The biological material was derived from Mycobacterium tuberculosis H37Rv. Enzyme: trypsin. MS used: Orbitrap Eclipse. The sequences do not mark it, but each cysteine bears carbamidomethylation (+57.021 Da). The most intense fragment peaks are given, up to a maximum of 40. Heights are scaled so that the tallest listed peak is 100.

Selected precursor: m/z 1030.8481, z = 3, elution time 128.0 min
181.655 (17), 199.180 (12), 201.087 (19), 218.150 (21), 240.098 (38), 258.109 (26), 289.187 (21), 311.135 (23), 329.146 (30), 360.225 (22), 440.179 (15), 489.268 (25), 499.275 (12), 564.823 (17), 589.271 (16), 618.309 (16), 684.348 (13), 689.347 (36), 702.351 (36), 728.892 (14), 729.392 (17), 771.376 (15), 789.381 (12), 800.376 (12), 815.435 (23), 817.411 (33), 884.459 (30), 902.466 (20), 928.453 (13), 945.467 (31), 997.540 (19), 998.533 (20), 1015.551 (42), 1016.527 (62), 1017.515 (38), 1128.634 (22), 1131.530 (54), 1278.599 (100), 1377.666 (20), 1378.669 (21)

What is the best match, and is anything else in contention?
ILGM[Oxidation]GDVLSLIEQAEQVFDAQQAEEAAAK [99%]

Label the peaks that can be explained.
1278.599 (y12); 1131.530 (y11); 1015.551 (b10); 240.098 (internal-EQ-H2O); 702.351 (b7); 689.347 (y7); 817.411 (y8); 945.467 (y9); 884.459 (b9-H2O); 329.146 (internal-EQA); 258.109 (internal-EQ); 489.268 (y5); 815.435 (b8); 311.135 (internal-EQA-H2O); 360.225 (y4); 1128.634 (b11); 218.150 (y2); 1378.669 (y13 iso1); 289.187 (y3); 1377.666 (y13); 902.466 (b9); 997.540 (b10-H2O); 201.087 (internal-AE); 618.309 (y6); 199.180 (a2); 800.376 (y8-NH3)

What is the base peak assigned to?
m/z 1278.599 is labelled y12, which refers to the last 12 residues (FDAQQAEEAAAK), charge 1+.

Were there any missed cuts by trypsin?
It has none.